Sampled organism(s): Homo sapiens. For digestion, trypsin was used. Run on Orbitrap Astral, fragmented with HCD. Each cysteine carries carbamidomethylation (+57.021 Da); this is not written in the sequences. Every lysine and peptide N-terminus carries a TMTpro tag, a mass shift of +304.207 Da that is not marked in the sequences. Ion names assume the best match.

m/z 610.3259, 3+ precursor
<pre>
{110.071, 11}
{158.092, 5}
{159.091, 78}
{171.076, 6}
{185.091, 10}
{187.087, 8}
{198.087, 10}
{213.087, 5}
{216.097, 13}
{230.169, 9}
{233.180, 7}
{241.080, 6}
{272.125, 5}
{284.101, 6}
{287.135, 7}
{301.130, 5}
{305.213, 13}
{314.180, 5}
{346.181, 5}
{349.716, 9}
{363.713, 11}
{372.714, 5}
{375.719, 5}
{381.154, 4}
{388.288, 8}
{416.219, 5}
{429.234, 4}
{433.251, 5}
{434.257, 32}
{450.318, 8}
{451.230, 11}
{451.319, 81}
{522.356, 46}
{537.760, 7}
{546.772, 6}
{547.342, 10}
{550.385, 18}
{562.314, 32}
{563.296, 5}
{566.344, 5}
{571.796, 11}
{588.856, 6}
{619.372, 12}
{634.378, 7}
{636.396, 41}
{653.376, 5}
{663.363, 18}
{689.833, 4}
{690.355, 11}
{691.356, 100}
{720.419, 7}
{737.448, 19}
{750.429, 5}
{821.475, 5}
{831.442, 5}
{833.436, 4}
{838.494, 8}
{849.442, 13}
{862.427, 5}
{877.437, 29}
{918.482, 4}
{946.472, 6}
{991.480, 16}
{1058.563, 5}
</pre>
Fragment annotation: 451.319 -> y1 | 522.356 -> y2 | 636.396 -> y3 | 737.448 -> y4 | 838.494 -> y5 | 434.257 -> b1 | 562.314 -> b2 | 691.356 -> b3 | 877.437 -> b4 | 991.480 -> b5 | 619.372 -> y3-NH3 | 720.419 -> y4-NH3 | 821.475 -> y5-NH3 | 663.363 -> a3 | 849.442 -> a4 | 198.087 -> internal NT-H2O | 216.097 -> internal NT | 287.135 -> internal TNA | 301.130 -> internal WN | 159.091 -> imm(W) | 305.213 -> intact tag
Top hit: EQEWNTTNAK
Match probability: 0.99
Not ruled out: -
Matched intensity: 67%; Backbone bonds with an ion: 9 of 9; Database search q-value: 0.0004; Source protein: RAB7A-interacting MON1-CCZ1 complex subunit 1 (RIMOC1, A6NDU8)